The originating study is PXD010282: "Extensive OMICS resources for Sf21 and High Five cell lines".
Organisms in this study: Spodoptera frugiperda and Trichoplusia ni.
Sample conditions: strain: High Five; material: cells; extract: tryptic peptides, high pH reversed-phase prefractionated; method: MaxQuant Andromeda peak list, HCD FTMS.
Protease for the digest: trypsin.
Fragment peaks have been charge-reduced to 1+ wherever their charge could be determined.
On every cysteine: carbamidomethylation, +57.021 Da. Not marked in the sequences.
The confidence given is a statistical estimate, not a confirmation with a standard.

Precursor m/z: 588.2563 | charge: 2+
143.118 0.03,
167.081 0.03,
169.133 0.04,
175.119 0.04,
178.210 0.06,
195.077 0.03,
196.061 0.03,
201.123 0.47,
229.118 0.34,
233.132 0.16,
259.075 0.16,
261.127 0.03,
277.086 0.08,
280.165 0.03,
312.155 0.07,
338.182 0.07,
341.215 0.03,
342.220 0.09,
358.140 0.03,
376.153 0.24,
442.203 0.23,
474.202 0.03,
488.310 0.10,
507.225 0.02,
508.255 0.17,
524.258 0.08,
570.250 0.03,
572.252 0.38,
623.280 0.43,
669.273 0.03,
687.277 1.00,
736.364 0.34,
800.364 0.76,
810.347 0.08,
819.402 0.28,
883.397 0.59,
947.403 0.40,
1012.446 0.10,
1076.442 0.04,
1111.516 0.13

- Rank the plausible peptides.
  1) VEM[Oxidation]IDSM[Oxidation]YR [99%]

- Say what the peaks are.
  687.277 y5+
800.364 y6+
883.397 y7-CH4SO+
201.123 a2+
623.280 y5-CH4SO+
947.403 y7+
572.252 y4+
736.364 y6-CH4SO+
229.118 b2+
376.153 b3+
442.203 y7-CH4SO++
508.255 y4-CH4SO+
233.132 internal-M[Oxidation]I-CO
259.075 internal-EM[Oxidation]-H2O
1012.446 y8-CH4SO+
277.086 internal-EM[Oxidation]
338.182 y2+
312.155 b3-CH4SO+
175.119 y1+
1076.442 y8+
474.202 y7++
669.273 y5-H2O+
261.127 internal-M[Oxidation]I
358.140 b3-H2O+

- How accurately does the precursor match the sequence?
  That is an error of -1.5 ppm, since the calculated m/z is 588.2572.

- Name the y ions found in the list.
  y1, y2, y4, y5, y6, y7 and y8.

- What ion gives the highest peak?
  m/z 687.277, ion y5+, the last 5 residues (DSMYR), charge 1+.

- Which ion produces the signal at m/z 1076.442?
  m/z 1076.442 is due to y8+, that is, the last 8 residues (EMIDSMYR), charge 1+.